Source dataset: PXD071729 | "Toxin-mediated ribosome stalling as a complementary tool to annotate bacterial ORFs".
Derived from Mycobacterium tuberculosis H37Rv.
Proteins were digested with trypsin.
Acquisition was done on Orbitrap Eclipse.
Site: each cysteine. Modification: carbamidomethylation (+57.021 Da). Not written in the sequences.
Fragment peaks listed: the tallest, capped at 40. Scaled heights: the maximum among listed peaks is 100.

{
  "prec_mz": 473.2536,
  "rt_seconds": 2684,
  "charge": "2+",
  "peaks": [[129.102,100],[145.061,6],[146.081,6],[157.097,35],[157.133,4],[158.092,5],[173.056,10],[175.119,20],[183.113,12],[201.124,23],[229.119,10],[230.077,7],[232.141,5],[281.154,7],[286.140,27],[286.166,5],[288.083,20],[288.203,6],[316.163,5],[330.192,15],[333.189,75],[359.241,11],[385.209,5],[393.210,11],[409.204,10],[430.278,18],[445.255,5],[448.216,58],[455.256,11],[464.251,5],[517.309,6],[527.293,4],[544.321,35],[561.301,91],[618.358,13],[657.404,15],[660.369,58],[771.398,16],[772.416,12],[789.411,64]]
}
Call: GVEVIDTGR
Conf.: 0.99
Mods: none; Molecular formula: C39H68N12O15; Error: -0.1 ppm; Backbone bonds with an ion: 7 of 8; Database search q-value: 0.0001; Protein match: ATP synthase subunit beta (atpD, P9WPU5); Location: 87-95; Species: Mycobacterium tuberculosis; Stretches of unproven order: G1-V2
Fragment annotation:
- a2, 129.102
- b2, 157.097
- y1-17, 158.092
- y1, 175.119
- internal-VE-28, 201.124
- internal-VE, 229.119
- y2, 232.141
- y5^2+, 281.154
- b3, 286.140
- y3-17, 316.163
- y3, 333.189
- b4, 385.209
- y4, 448.216
- precursor-18^2+, 464.251
- y5, 561.301
- y6, 660.369
- y7, 789.411
Likely interfering peptide: DGDLNAAIR, 2+, precursor 472.74. Ions: b2 173.056, b3 288.083, y2 288.203, y3 359.241, y4 430.278, y5 544.321, y6 657.404